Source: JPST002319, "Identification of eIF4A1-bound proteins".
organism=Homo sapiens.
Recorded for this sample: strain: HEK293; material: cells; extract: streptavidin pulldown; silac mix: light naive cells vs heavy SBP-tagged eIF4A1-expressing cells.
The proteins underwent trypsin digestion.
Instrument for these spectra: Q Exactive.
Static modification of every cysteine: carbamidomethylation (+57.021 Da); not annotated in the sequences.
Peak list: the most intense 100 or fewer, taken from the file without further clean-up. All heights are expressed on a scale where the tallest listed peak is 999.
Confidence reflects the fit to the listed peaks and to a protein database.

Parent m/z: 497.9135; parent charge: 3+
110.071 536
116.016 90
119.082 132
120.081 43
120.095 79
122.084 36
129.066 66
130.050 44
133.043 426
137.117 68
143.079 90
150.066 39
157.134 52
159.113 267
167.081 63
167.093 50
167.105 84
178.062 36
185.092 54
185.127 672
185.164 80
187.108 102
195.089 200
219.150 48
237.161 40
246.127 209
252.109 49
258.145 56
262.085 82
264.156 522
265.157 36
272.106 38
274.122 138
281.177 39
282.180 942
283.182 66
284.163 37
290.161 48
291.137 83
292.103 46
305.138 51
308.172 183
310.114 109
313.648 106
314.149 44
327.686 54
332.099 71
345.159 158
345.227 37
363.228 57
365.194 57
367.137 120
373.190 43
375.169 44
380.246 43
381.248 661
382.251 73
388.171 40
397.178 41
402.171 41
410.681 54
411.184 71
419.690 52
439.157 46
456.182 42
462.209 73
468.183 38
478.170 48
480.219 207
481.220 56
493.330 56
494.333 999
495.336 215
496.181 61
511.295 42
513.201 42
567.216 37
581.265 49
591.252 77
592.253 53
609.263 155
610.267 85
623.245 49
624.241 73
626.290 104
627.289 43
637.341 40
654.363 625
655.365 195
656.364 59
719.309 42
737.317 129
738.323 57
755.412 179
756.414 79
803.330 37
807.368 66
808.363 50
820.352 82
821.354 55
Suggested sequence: LGHGDEQTCLVPR(+10)
Reliability: confident
Lower-ranked matches: none close
Elemental formula: C55[13C]6H100N16[15N]4O21S; Monoisotopic mass: 1490.7175 Da; Error: +0.8 ppm; Matched intensity: 69%; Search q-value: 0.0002; From protein: Inhibitor of Bruton tyrosine kinase (IBTK, Q9P2D0); Residues: 209-221; Organism: Homo sapiens; Measured neutral mass: 1490.719 Da
Ion assignments: 110.071 = H immonium, 133.043 = C(cam) immonium, 167.093 = int GH-CO, 185.127 = y(1), 195.089 = int GH, 246.127 = int CL-CO, 252.109 = int GHG, 262.085 = int TC, 274.122 = int CL, 282.180 = y(2), 283.182 = y(2) iso1, 290.161 = b(3)-H2O, 305.138 = b(6)²⁺, 308.172 = b(3), 310.114 = int HGD, 327.686 = y(5)²⁺, 365.194 = b(4), 367.137 = int GHGD, 373.190 = int CLV, 375.169 = int TCL, 381.248 = y(3), 382.251 = y(3) iso1, 410.681 = b(8)-H2O²⁺, 419.690 = b(8)²⁺, 439.157 = int HGDE, 462.209 = b(5)-H2O, 480.219 = b(5), 481.220 = b(5) iso1, 494.333 = y(4), 495.336 = y(4) iso1, 581.265 = a(6), 591.252 = b(6)-H2O, 592.253 = b(6)-H2O iso1, 609.263 = b(6), 610.267 = b(6) iso1, 637.341 = y(5)-NH3, 654.363 = y(5), 655.365 = y(5) iso1, 656.364 = y(5) iso2, 719.309 = b(7)-H2O, 737.317 = b(7), 738.323 = b(7) iso1, 755.412 = y(6), 756.414 = y(6) iso1, 820.352 = b(8)-H2O, 821.354 = b(8)-H2O iso1